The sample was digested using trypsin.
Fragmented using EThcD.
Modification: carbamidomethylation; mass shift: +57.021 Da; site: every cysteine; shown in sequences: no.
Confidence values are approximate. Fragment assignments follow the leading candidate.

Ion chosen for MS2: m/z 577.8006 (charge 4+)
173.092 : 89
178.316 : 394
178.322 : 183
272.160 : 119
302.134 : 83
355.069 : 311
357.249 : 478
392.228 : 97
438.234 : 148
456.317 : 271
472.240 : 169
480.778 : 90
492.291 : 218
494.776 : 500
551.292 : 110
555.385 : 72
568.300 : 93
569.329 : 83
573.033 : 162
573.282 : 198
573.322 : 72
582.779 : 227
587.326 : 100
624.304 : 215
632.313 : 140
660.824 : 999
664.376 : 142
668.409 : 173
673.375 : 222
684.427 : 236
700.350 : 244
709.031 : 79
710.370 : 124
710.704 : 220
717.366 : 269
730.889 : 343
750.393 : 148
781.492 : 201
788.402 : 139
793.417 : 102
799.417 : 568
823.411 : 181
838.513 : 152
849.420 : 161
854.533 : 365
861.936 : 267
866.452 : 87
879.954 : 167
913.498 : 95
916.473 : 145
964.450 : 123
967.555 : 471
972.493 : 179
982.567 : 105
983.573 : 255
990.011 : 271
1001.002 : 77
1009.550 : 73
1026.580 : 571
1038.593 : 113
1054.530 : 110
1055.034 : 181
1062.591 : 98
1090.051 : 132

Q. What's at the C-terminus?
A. Lysine (K).

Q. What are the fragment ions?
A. b8++ at 438.234, b9++ at 494.776, c5 at 551.292, y10++ at 582.779, z5 at 587.326, z11++ at 624.304, y11++ at 632.313, y12++ at 660.824, c6 at 664.376, c13++ at 673.375, z20+++ at 710.370, z20+++ isotope at 710.704, y13++ at 717.366, c14++ at 730.889, c15++ at 788.402, c7 at 793.417, z15++ at 823.411, z7 at 849.420, c16++ at 861.936, z16++ at 879.954, y17++ at 916.473, z8 at 964.450, z18++ at 972.493, c18++ at 990.011, z19++ at 1001.002, c19++ at 1054.530, c19++ isotope at 1055.034, c10 at 1062.591, c20++ at 1090.051

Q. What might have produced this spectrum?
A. YKGQGLEVIGVPSDDFKQEAK (99%)

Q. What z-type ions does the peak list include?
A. z5, z7, z8, z11, z15, z16, z18, z19 and z20.

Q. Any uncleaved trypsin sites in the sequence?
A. Missed after K2 and K17; count 2.

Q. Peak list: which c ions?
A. c5, c6, c7, c10, c13, c14, c15, c16, c18, c19 and c20.

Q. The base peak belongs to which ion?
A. The ion y12++ accounts for m/z 660.824: the last 12 residues (GVPSDDFKQEAK), charge 2+.